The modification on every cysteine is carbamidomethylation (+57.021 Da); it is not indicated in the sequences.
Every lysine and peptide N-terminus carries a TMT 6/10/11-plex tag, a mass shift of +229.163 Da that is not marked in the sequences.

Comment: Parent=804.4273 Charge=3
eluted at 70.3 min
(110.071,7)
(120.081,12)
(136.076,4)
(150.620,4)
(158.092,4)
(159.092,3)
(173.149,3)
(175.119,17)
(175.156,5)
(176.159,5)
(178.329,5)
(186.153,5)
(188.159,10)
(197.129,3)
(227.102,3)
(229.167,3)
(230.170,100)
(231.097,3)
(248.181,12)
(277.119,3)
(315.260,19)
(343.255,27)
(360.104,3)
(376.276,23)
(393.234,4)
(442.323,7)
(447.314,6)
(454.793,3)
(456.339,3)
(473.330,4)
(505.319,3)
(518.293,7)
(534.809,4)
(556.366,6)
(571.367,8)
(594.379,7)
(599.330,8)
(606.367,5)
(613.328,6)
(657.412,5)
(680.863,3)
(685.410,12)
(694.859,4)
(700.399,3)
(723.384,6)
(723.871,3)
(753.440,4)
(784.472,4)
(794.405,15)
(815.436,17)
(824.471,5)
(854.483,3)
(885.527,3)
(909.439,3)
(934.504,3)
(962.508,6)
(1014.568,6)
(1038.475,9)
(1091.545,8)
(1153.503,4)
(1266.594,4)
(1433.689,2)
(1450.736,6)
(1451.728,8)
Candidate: LGSLFERIIDEDFELTER
Confidence in the match: 90%
Modifications: only the fixed ones
Calculated mass: 2410.2583 Da
Intensity explained: 44%
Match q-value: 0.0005
Protein match: Isoform 4 of Myosin light chain kinase, smooth muscle (MYLK, Q15746-5)
Residues: 1470-1487
Organism: Homo sapiens
Order taken from the database: G2-I8, F13-E14, L15-E17
Fragment assignments: 175.119 = y1 | 518.293 = y4 | 794.405 = y6 | 909.439 = y7 | 1038.475 = y8 | 1153.503 = y9 | 1266.594 = y10 | 343.255 = b1 | 158.092 = y1-NH3 | 315.260 = a1 | 360.104 = int. DED | 120.081 = imm F | 230.170 = whole tag

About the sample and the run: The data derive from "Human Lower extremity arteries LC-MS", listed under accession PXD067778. Sample species: Homo sapiens. Experimental condition: material: lower extremity artery. The digestion used trypsin. Setup: TripleTOF 5600, HCD.